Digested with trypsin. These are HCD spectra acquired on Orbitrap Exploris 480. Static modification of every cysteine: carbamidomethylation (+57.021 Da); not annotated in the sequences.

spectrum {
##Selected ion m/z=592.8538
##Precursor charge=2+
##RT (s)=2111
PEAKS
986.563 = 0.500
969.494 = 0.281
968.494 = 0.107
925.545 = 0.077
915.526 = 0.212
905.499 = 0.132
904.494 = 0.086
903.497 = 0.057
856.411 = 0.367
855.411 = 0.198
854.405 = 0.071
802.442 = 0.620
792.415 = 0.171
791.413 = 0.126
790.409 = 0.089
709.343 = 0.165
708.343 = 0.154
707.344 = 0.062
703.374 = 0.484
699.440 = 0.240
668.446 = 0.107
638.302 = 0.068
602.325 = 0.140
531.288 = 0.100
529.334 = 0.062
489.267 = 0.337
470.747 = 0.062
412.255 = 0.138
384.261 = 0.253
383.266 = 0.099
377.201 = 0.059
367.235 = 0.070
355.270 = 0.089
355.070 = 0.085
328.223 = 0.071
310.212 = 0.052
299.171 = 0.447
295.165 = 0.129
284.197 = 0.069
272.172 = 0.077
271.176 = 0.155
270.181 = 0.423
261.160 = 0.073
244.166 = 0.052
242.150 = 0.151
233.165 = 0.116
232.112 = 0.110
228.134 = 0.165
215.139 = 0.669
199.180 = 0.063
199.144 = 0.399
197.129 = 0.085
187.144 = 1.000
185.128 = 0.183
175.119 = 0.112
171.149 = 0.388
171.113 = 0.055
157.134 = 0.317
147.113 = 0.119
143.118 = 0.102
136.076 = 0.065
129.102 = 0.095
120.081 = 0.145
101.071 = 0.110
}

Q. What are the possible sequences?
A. VVAIVTAVQER
How sure: 99%

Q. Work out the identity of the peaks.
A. y1 = 175.119; y4 = 531.288; y5 = 602.325; y6 = 703.374; y7 = 802.442; y8 = 915.526; y9 = 986.563; b2 = 199.144; b3 = 270.181; b4 = 383.266; a2 = 171.149; a4 = 355.270; internal VAI = 284.197; internal AVQ = 299.171; Imm-Q = 101.071
Probably co-isolated: TLIFAM[+15.9949]PGSTK, charge 2, m/z 591.32; its peaks: y1 = 147.113; b2 = 215.139; b3 = 328.223; y5 = 489.267; y7 = 707.344; y8 = 854.405